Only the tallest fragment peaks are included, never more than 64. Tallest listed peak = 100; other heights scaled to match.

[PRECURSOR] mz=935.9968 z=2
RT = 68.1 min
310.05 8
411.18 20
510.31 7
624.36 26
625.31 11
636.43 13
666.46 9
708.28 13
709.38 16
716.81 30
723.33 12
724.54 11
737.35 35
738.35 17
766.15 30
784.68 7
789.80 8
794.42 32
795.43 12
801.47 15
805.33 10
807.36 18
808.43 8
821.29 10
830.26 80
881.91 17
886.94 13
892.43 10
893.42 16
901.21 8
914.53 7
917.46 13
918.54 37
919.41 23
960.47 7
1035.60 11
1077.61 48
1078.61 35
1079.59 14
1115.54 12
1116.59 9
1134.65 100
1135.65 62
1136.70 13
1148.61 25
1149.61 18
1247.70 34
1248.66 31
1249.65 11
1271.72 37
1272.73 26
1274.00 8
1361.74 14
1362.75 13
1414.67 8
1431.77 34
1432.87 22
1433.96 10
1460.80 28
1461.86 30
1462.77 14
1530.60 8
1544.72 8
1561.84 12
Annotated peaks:
310.05,y2
411.18,y3
510.31,y4
624.36,y5
723.33,y6
893.42,y8
1077.61,y10
1134.65,y11
1271.72,y12
636.43,y12 2+
1431.77,y13
716.81,y13 2+
766.15,y14 2+
801.47,y15 2+
830.26,y16 2+
886.94,y17 2+
737.35,b7
794.42,b8
1035.60,b11
1148.61,b12
1247.70,b13
1361.74,b14
1460.80,b15
1561.84,b16
1414.67,y13-NH3
960.47,b10-H2O
1544.72,b16-NH3
709.38,a7
625.31,y5 isotope
738.35,b7 isotope
795.43,b8 isotope
1078.61,y10 isotope
1135.65,y11 isotope
1149.61,b12 isotope
1248.66,b13 isotope
1272.73,y12 isotope
1362.75,b14 isotope
1432.87,y13 isotope
1461.86,b15 isotope
Best match: VIGAVC[Carbamidomethyl]HGPSGLVNVTYK [99%]
Monoisotopic mass: 1869.9771 Da
Intensity explained: 76%
Cleavages seen: 15 of 17
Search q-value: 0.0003
Organism: Thermaerobacillus caldiproteolyticus

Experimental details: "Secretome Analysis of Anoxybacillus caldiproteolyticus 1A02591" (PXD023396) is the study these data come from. Material from Thermaerobacillus caldiproteolyticus was analysed. Experimental condition: strain: 1A02591; material: culture supernatant (secretome); medium: casein medium (0.3% casein, 0.2% yeast extract, artificial seawater, pH 7.5); time: 12 h growth at 55°C; extract: TCA/acetone precipitated proteins, trypsin digest; genome: JAEILW000000000. Enzymatic digestion was performed using trypsin. Note that the data were acquired on LTQ Orbitrap Elite with CID fragmentation. Fragment masses are of low resolution, good to about 0.5 m/z.